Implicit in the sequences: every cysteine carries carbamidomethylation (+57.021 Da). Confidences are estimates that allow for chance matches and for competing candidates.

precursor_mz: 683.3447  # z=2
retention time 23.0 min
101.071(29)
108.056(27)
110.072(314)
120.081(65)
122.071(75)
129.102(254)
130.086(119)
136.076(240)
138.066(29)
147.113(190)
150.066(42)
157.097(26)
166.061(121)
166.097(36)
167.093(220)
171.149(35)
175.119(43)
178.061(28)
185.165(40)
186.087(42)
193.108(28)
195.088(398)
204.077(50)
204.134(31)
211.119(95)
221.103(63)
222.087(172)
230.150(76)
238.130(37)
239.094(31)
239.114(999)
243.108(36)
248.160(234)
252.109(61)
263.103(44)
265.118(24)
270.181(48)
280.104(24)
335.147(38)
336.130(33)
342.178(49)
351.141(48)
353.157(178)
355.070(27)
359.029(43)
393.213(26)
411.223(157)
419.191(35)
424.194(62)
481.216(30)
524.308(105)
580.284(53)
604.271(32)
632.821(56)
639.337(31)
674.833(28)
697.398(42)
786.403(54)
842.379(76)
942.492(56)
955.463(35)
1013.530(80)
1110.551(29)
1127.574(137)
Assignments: H immonium 110.072, F immonium 120.081, y1-H2O 129.102, y1-NH3 130.086, Y immonium 136.076, y1 147.113, int. GV 157.097, int. NA 186.087, a2 211.119, b2-H2O 221.103, y2-H2O 230.150, b2 239.114, int. NAG 243.108, y2 248.160, int. HN 252.109, int. FD 263.103, int. YT 265.118, b3-H2O 335.147, b3-NH3 336.130, int. NAGV 342.178, b3 353.157, y3-H2O 393.213, y3 411.223, int. GVFD 419.191, b4 424.194, b5 481.216, y4 524.308, b6 580.284, y11²⁺ 632.821, y5 639.337, p-NH3²⁺ 674.833, y6 786.403, b8 842.379, y8 942.492, b9 955.463, y9 1013.530, y10-NH3 1110.551, y10 1127.574
Rank 1: THNAGVFDIYTK (confidence 0.99)
Modifications: none
Elemental formula: C62H92N16O19
Monoisotopic mass: 1364.6725 Da
Mass error: +1.7 ppm
Share of listed intensity explained: 71%
Backbone bonds with an ion: 11 of 11
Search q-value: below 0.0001
Protein match: Formate acetyltransferase (pflB, B6EH58)
Location: 142-153
Order not shown by the fragments: none

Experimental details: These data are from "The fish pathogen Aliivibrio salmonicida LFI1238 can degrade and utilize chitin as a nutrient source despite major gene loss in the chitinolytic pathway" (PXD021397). The biological material was derived from Aliivibrio salmonicida LFI1238. Conditions of this sample: strain: LFI1238; medium: minimal medium with 1% beta-chitin as sole carbon source; time: mid-exponential phase. Proteolysis: trypsin. Spectra were acquired by HCD fragmentation; the instrument was Q Exactive.